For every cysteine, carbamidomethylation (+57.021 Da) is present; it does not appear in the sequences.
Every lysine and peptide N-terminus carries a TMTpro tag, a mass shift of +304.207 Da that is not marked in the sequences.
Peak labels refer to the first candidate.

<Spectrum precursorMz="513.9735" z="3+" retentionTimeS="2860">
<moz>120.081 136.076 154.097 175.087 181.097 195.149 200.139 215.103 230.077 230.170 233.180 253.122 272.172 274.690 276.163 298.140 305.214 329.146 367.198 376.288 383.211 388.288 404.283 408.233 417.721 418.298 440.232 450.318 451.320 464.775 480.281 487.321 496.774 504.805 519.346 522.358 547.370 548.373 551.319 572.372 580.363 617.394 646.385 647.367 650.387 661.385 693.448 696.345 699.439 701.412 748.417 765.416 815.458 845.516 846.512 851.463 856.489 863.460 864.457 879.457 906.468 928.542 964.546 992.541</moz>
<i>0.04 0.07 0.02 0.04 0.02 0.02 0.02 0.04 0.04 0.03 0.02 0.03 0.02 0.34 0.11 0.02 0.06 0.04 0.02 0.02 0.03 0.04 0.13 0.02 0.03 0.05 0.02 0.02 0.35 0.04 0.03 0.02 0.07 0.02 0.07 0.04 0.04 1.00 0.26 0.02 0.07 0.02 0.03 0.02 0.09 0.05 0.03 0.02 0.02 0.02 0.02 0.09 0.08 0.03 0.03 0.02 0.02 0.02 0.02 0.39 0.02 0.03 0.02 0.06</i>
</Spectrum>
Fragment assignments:
215.10 VD internal
230.08 DN internal
274.69 y2²⁺
305.21 cleaved tag
329.15 VDN internal
376.29 a1
404.28 b1
451.32 y1
487.32 b2-CH4SO
548.37 y2
551.32 b2
650.39 b3
701.41 b4-CH4SO
765.42 b4
815.46 b5-CH4SO
851.46 a5
879.46 b5
928.54 b6-CH4SO
964.55 a6
992.54 b6
Putative peptide: VM(+15.99)VDNIPK - 99%
Modifications: oxidation on M2 | Elemental formula: C56[13C]14H120N12[15N]4O19S | Taxon: Mus musculus | Order taken from the database: none

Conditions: The specimen is from Mus musculus. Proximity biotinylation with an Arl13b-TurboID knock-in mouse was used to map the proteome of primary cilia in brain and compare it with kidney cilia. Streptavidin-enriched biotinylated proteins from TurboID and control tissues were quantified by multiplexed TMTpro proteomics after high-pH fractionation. Sample details: extract: streptavidin-enriched biotinylated proteins; fraction: fraction 6. Proteins were cut into peptides with trypsin. Fragmentation mode: HCD.